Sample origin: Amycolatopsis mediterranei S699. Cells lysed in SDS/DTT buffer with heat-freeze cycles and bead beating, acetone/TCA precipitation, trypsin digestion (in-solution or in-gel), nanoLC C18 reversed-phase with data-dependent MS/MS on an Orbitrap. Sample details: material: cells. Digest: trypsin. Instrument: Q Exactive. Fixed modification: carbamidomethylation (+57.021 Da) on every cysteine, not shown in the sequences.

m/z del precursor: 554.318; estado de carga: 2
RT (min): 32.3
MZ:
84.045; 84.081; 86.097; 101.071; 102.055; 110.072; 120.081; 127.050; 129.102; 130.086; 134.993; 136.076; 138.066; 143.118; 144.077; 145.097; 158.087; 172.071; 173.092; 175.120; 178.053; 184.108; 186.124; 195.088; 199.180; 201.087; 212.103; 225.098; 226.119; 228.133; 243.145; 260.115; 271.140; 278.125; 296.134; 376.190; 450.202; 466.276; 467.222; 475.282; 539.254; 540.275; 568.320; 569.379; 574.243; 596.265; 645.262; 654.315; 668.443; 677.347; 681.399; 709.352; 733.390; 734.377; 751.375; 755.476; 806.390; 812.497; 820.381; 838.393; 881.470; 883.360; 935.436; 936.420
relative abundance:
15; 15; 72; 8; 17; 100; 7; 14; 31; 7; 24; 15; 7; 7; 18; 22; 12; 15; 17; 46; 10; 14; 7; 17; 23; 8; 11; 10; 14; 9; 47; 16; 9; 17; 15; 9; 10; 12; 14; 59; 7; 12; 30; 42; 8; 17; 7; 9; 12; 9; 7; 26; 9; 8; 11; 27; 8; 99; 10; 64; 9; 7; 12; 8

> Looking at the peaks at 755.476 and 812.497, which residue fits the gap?
A difference of 57.021 is observed; it matches glycine (G), residue mass 57.021.

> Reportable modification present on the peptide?
Nope.

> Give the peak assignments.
[(86.097, "imm L/I"), (110.072, "imm H"), (175.120, "y1"), (195.088, "int. HG"), (225.098, "int. SH"), (278.125, "b3-H2O"), (296.134, "b3"), (466.276, "y9-H2O^2"), (475.282, "y9^2"), (539.254, "b6"), (569.379, "y5"), (668.443, "y6"), (755.476, "y7"), (812.497, "y8")]

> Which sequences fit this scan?
- ASHGSVPALLR, firm, 99%

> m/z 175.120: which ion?
m/z 175.120 = y1; the last residue (R), charge 1+.

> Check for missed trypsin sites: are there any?
There are none.

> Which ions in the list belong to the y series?
y1, y5, y6, y7, y8 and y9.

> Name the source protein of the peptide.
N-ethylammeline chlorohydrolase (RAM_47565, A0A9R0P7W5), residues 226 to 236.